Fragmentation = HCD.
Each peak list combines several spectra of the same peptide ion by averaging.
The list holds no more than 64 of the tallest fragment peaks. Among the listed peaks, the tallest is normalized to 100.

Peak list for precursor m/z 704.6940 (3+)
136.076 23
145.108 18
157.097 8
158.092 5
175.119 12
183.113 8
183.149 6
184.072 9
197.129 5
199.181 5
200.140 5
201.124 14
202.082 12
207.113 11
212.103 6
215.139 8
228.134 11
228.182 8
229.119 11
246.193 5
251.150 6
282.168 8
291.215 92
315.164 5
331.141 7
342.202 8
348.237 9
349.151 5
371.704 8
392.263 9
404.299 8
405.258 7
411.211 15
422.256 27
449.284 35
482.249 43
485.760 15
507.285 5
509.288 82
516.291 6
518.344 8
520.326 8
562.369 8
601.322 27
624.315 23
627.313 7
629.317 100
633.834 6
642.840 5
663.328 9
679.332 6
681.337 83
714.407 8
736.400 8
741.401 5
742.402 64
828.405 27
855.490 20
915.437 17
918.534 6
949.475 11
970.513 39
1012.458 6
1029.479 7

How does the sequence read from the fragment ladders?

Precursor m/z 704.6940, charge 3+, neutral mass 2111.060 Da.

y series, read from the C-terminus, starting from water plus a proton (19.018):
y1 291.215: +272.197 = K(+144.10)
y2 422.256: +131.041 = M
y3 509.288: +87.032 = S
y4 624.315: +115.027 = D
y5 681.337: +57.022 = G
y6 828.405: +147.068 = F
y7 915.437: +87.032 = S
y8 1029.479: +114.042 = N
The gap from the last y ion to the whole peptide (MH+) is 1082.59, which corresponds to a gap of unknown composition

b series read N-terminus first; origin at a proton (1.007):
b1 282.168: +281.161 = H with the terminal +144.10
b2 411.211: +129.043 = E
b3 482.249: +71.038 = A
b4 629.317: +147.068 = F
b5 742.402: +113.085 = L/I
b6 855.490: +113.088 = L/I
b7 970.513: +115.023 = D

Given the precursor mass, the b ion at 970.513 and the y ion at 1029.479 break bonds that are 113.08 apart: L/I

Result: [+144.1021]-HEAFLLDLNSFGDSMK[+144.1021], 2111.060 Da (calculated). The masses do not tell L from I, so that choice is not read from the ladders.

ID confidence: confident
Fragment assignments: 291.215 -> y1, 422.256 -> y2, 509.288 -> y3, 624.315 -> y4, 681.337 -> y5, 828.405 -> y6, 915.437 -> y7, 1029.479 -> y8, 282.168 -> b1, 411.211 -> b2, 482.249 -> b3, 629.317 -> b4, 315.164 -> b4^2+, 742.402 -> b5, 371.704 -> b5^2+, 855.490 -> b6, 970.513 -> b7, 485.760 -> b7^2+, 642.840 -> b10^2+, 663.328 -> y5-18, 1012.458 -> y8-17, 633.834 -> b10-18^2+, 601.322 -> a4, 714.407 -> a5, 184.072 -> internal NS-18, 200.140 -> internal LN-28, 201.124 -> internal LD-28, 202.082 -> internal NS, 228.134 -> internal LN, 229.119 -> internal LD, 331.141 -> internal NSF-18, 342.202 -> internal LLD, 349.151 -> internal NSF, 145.108 -> tag ion